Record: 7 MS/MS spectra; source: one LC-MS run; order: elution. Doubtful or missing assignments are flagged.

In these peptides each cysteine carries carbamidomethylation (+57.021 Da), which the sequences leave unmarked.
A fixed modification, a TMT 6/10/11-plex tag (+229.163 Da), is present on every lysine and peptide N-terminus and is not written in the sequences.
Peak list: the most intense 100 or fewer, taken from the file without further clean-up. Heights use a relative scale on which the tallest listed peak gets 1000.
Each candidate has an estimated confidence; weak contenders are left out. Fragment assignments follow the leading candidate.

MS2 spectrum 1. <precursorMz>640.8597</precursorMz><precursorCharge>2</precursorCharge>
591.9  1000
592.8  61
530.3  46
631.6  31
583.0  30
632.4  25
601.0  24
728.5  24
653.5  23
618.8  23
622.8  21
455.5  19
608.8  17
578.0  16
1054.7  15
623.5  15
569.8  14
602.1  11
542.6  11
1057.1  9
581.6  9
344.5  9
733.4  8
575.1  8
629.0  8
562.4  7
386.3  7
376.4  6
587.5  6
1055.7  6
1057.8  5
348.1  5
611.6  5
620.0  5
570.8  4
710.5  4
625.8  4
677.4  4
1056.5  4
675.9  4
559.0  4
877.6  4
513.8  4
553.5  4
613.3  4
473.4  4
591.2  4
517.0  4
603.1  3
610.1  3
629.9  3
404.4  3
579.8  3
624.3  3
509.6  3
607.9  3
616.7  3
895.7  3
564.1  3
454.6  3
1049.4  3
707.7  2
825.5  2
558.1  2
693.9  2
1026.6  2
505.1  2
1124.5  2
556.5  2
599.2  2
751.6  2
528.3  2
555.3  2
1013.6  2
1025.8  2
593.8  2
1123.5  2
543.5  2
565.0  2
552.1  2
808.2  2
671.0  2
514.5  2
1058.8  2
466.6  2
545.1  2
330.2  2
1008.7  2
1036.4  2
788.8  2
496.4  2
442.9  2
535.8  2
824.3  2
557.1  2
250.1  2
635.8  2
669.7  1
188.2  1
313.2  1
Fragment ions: y3 530.3, y4 631.6, y5 728.5, b3-H2O 632.4, b4-H3PO4 653.5, precursor-H3PO4^2+ 591.9
Putative peptide: RS[+79.9663]PTPGK [98%]

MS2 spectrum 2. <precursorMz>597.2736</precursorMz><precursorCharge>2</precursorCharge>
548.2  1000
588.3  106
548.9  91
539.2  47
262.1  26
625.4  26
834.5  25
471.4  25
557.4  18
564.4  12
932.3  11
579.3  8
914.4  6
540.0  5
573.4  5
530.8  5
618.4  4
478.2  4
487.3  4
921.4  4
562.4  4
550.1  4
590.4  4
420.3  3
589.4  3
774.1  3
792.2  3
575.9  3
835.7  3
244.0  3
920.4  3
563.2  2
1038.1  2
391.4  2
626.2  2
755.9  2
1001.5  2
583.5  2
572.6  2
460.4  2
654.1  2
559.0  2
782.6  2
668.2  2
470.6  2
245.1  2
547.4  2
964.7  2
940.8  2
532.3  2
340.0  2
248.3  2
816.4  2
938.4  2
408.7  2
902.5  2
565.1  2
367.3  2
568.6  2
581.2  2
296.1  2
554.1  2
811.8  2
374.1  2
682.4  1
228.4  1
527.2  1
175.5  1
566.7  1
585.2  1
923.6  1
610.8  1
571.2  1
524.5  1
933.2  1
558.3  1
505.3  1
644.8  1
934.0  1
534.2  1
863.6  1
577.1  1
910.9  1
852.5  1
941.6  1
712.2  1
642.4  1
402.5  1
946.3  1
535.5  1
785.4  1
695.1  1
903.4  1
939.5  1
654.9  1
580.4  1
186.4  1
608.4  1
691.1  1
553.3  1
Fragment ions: y2 262.1, y5 625.4, b3-H3PO4 471.4, b6-H3PO4 834.5, precursor-H3PO4^2+ 548.2, precursor-H2O^2+ 588.3
Putative peptide: TAS[+79.9663]FSESR [55%]; or T[+79.9663]ASFSESR [30%]
Same sequence; the site is what is uncertain.

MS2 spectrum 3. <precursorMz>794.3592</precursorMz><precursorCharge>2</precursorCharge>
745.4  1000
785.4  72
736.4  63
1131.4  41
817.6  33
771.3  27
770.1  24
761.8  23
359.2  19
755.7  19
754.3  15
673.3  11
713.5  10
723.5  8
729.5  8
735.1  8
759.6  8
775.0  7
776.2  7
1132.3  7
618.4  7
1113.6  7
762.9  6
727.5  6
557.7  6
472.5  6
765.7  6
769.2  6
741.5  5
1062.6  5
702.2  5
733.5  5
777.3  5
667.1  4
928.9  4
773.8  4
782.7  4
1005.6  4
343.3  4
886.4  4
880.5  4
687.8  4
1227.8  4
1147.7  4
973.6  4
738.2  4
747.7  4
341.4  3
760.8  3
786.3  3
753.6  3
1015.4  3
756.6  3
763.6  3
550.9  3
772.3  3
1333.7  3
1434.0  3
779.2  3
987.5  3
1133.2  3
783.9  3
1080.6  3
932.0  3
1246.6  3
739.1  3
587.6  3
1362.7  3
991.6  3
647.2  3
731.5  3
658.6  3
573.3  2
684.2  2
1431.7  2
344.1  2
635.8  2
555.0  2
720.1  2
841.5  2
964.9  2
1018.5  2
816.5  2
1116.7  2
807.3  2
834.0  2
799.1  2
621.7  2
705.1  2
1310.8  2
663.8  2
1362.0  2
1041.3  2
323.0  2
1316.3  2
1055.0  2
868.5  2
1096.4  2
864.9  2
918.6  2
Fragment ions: y7 771.3, b5 817.6, b9-H3PO4 1131.4, precursor-H3PO4^2+ 745.4, precursor-H2O^2+ 785.4, y7 13C 772.3, b9-H3PO4 13C 1132.3
Putative peptide: LETEDTSGS[+79.9663]PSR [45%]; or LETEDTS[+79.9663]GSPSR [10%]; or LETEDT[+79.9663]SGSPSR [5%]
Same sequence; the site is what is uncertain.

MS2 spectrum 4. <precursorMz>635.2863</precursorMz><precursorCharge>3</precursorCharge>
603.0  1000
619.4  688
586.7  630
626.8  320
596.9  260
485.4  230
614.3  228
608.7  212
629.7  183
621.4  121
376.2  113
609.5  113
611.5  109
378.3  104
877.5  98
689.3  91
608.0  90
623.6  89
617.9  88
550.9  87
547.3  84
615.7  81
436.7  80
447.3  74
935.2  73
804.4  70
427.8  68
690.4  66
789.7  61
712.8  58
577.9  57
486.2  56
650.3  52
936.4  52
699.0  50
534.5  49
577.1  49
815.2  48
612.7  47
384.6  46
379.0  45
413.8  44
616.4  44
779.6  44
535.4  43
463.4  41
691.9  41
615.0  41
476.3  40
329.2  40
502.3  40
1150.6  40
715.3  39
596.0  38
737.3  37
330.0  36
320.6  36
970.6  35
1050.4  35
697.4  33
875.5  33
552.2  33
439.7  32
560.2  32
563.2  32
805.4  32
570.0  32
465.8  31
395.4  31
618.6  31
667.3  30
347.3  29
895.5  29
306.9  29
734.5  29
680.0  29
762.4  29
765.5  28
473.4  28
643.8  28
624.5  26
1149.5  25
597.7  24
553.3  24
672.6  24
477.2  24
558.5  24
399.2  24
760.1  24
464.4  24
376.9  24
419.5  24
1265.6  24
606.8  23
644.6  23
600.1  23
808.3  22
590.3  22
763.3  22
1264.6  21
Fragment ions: y5 547.3, y6 617.9, y7 689.3, y8 804.4, y10 1050.4, y11 1149.5, b4^2+ 378.3, b6^2+ 485.4, b7^2+ 550.9, b8^2+ 608.7, y12-H2O^2+ 623.6, precursor-H3PO4^3+ 603.0, y8 13C 805.4
Putative peptide: SRS[+79.9663]DVDMDAAAEATR [80%]; or S[+79.9663]RSDVDMDAAAEATR [20%]
Same sequence; the site is what is uncertain.

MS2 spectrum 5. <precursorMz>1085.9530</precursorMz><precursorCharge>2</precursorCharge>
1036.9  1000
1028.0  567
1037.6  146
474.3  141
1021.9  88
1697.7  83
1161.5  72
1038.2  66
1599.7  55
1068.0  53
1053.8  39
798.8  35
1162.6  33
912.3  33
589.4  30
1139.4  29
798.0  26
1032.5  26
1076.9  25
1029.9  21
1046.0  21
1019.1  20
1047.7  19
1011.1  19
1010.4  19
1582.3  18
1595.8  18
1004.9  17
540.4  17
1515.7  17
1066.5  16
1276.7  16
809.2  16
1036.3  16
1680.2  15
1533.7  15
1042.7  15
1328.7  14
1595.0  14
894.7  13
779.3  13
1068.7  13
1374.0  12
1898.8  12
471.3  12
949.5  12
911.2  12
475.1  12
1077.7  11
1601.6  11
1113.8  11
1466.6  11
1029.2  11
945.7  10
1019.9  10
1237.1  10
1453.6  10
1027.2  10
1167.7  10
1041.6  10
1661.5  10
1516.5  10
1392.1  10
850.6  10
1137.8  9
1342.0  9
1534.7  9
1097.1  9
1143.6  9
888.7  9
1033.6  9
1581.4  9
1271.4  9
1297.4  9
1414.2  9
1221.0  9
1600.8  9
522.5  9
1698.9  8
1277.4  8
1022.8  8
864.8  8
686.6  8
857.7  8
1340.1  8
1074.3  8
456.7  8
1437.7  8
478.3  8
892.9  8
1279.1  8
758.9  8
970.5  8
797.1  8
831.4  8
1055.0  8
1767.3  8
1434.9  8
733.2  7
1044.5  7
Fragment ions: y4 474.3, y5 589.4, y10 1032.5, y11 1161.5, b8 1139.4, b14 1697.7, b7-H3PO4 912.3, b14-H3PO4 1599.7, precursor-H3PO4^2+ 1036.9, precursor-H2O^2+ 1076.9, y4 13C 475.1, y10 13C 1033.6, y11 13C 1162.6, b14-H3PO4 13C 1600.8, b14 13C 1698.9
Putative peptide: GPSS[+79.9663]QEDESGGLEDSPDR [90%]; or GPS[+79.9663]SQEDESGGLEDSPDR [5%]
Same sequence; the site is what is uncertain.

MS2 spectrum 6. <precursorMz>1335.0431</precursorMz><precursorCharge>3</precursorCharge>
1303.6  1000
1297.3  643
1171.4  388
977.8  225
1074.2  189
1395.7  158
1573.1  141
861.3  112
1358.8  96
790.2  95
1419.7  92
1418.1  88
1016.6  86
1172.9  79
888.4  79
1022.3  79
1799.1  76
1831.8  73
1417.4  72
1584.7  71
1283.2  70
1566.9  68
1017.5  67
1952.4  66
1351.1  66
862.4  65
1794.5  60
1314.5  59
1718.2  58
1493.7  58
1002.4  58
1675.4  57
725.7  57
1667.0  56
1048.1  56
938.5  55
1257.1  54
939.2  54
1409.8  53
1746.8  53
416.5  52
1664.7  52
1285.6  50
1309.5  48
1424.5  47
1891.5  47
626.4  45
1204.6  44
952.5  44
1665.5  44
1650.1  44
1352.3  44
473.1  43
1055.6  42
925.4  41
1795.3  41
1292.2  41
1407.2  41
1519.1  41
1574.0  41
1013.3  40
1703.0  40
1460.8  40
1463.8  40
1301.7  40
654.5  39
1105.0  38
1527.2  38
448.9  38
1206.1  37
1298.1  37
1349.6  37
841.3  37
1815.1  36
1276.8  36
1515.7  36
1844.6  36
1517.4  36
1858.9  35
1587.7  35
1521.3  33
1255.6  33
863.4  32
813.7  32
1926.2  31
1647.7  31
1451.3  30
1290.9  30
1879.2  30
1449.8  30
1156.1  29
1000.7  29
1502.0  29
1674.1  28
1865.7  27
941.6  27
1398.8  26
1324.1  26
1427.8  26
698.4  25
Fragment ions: y5 790.2, y6 861.3, y11 1424.5, y18^2+ 1016.6, y30^2+ 1794.5, b7 952.5, y10-H2O 1309.5, y15-H3PO4 1664.7, b24^3+ or b14-H2O^2+ 977.8, y6 13C 862.4, y15-H3PO4 13C 1665.5
Putative peptide: ADPVLLNNHSNLKPAPTVPAAPSS[+79.9663]PDATSEPK [60%]; or ADPVLLNNHSNLKPAPTVPAAPS[+79.9663]SPDATSEPK [10%]; or ADPVLLNNHSNLKPAPTVPAAPSSPDATS[+79.9663]EPK [10%]; or ADPVLLNNHSNLKPAPTVPAAPSSPDAT[+79.9663]SEPK [5%]
Same sequence; the site is what is uncertain.

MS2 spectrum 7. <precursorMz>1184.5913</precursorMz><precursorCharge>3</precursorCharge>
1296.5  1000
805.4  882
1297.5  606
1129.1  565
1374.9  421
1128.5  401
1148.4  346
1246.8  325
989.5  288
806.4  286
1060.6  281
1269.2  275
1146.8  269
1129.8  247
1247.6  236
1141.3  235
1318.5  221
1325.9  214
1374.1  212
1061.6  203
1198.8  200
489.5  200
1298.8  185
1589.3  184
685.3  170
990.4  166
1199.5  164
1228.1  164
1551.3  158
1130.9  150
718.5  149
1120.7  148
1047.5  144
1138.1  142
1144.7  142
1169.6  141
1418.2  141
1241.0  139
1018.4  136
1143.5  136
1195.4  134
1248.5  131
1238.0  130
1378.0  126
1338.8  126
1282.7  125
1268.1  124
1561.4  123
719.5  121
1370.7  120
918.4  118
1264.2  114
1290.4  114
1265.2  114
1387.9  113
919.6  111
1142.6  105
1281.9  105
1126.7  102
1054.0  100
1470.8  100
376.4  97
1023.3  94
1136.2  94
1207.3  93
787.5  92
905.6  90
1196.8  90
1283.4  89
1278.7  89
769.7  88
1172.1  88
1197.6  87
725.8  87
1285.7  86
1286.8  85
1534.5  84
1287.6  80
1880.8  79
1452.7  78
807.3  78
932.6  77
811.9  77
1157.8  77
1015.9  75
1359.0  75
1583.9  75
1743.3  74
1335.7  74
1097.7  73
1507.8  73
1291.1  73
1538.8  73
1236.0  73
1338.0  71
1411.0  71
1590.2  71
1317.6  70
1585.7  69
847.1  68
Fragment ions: y1 376.4, y2 489.5, y4 718.5, y5 805.4, y6 918.4, y7 989.5, y8 1060.6, y11 1374.9, y19^2+ 1129.1, b10 1296.5, b21^2+ 1246.8, b23^2+ 1317.6, b24^2+ 1374.1, b25^2+ 1418.2, y5-H2O 787.5, y9-NH3 1142.6, y12-NH3 1470.8, b20-H3PO4^2+ 1148.4, a12 1452.7, y5 13C 806.4, y7 13C 990.4, y8 13C 1061.6, b10 13C 1297.5
Putative peptide: SYSS[+79.9663]SSGSLMPSLENLDLSQVAAISNDLK [15%]; or SYSSS[+79.9663]SGSLMPSLENLDLSQVAAISNDLK [15%]; or SYS[+79.9663]SSSGSLMPSLENLDLSQVAAISNDLK [15%]; or SYSSSS[+79.9663]GSLMPSLENLDLSQVAAISNDLK [15%]
Same sequence; the site is what is uncertain.

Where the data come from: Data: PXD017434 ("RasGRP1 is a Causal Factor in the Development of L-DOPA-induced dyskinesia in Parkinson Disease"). Material from Mus musculus was analysed. Experimental condition: material: striatum; treatment: L-DOPA; extract: phosphopeptide enrichment (Fe-NTA). Cleavage enzyme: trypsin. Instrument and fragmentation method: Orbitrap Fusion, CID. Expect fragment mass errors of up to 0.5 m/z.